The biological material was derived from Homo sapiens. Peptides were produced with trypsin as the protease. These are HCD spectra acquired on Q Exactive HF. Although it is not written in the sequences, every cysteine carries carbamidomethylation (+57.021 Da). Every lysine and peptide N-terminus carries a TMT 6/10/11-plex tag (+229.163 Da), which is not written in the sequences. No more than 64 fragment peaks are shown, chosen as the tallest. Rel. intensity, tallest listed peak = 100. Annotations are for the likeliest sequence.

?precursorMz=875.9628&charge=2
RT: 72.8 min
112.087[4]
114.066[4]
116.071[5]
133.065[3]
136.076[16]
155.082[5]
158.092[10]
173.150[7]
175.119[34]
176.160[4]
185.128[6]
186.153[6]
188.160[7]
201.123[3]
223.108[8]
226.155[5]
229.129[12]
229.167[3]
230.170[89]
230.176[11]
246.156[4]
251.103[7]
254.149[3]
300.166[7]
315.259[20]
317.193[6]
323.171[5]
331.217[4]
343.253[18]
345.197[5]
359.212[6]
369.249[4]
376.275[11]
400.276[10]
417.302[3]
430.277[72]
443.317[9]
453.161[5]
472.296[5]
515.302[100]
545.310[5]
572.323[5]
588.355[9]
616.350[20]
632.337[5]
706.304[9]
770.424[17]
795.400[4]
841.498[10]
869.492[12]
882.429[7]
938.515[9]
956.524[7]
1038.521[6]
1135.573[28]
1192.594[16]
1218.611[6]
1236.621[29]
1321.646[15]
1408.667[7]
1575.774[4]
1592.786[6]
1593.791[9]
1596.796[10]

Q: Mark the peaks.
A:
175.12  y(1)
246.16  y(2)
317.19  y(3)
430.28  y(4)
545.31  y(5)
632.34  y(6)
795.40  y(7)
882.43  y(8)
1038.52  y(10)
1135.57  y(11)
1236.62  y(12)
1408.67  y(14)
343.25  b(1)
400.28  b(2)
515.30  b(3)
616.35  b(4)
770.42  b(6)
869.49  b(7)
956.52  b(8)
1321.65  b(11)
158.09  y(1)-NH3
229.13  y(2)-NH3
300.17  y(3)-NH3
1218.61  y(12)-H2O
938.52  b(8)-H2O
315.26  a(1)
588.36  a(4)
841.50  a(7)
155.08  int. PG
185.13  int. IA
223.11  int. SY-CO
251.10  int. SY
254.15  int. PGV
453.16  int. SYSD
112.09  Imm-R-NH3
136.08  Imm-Y
230.17  cleaved tag

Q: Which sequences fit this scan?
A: {"LGDTPGVSYSDIAAR": 0.99}

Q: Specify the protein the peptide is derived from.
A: Vacuolar protein sorting-associated protein 16 homolog (VPS16, Q9H269), residues 511 to 525.

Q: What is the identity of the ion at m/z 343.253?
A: The peak at m/z 343.253 belongs to b(1), i.e. the first residue (L), charge 1+.

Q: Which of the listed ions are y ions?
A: y1, y2, y3, y4, y5, y6, y7, y8, y10, y11, y12 and y14.

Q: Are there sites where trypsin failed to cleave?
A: Missed cleavages: none.